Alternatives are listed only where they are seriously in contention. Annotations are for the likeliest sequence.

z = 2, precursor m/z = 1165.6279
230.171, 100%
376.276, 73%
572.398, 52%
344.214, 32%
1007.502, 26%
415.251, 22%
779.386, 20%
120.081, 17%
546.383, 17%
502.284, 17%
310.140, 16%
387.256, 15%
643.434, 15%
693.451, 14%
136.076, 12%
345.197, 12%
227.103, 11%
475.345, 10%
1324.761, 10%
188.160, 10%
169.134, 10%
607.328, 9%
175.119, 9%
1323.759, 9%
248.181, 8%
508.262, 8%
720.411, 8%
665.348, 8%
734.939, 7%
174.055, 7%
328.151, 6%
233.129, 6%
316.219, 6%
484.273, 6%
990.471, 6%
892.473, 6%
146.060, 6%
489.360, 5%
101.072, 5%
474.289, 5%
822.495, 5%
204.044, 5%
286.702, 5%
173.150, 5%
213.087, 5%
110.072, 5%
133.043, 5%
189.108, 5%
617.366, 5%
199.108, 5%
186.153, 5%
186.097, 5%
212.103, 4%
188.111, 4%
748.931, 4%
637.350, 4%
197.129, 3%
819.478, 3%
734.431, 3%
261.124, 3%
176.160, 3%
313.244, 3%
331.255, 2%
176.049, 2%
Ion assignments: 230.171: whole tag | 376.276: y1 | 344.214: b1 | 1007.502: b7 | 415.251: b2 | 779.386: b5 | 120.081: imm. F | 546.383: y3 | 502.284: b3 | 387.256: a2 | 693.451: y4 | 136.076: imm. Y | 1324.761: y9 iso1 | 1323.759: y9 | 665.348: b4 | 233.129: int. PY-28 | 316.219: a1 | 484.273: b3-18 | 990.471: b7-17 | 892.473: b6 | 489.360: y2 | 101.072: imm. Q | 474.289: a3 | 822.495: y5 | 213.087: int. DP | 637.350: a4 | 261.124: int. PY
Top candidate: [TMT6plex]-NASYNLDPYIQEFGIK[TMT6plex]
Probability correct: 0.99
Lower-ranked matches: none in contention
Mods: a TMT 6/10/11-plex tag on the N-terminus and a TMT 6/10/11-plex tag on K16; Molecular formula: C102[13C]8H166N22[15N]2O31; Error: +2.3 ppm; Share of listed intensity explained: 62%; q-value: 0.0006; Taxon: Mus musculus; Neutral mass: 2329.241 Da

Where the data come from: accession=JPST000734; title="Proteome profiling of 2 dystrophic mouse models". organism=Mus musculus. Proteome profiling of tibialis anterior muscle from wild-type C57BL/6 mice and two dystrophin-deficient Duchenne muscular dystrophy models (mdx and mdx52) at three ages, with three mice per group. Each age was analysed as one TMT10 set containing all three genotypes, then fractionated by peptide isoelectric focusing. Sample conditions: strain: C57BL/6 background; material: tibialis anterior muscle; health: mixed: healthy and Duchenne muscular dystrophy models; time: 16 weeks of age; multiplexed genotypes: wild type, mdx, mdx52 (3 mice each); fraction: IEF fraction 44. Protease used: trypsin. The mass spectrometer used was Q Exactive, with HCD as the fragmentation method.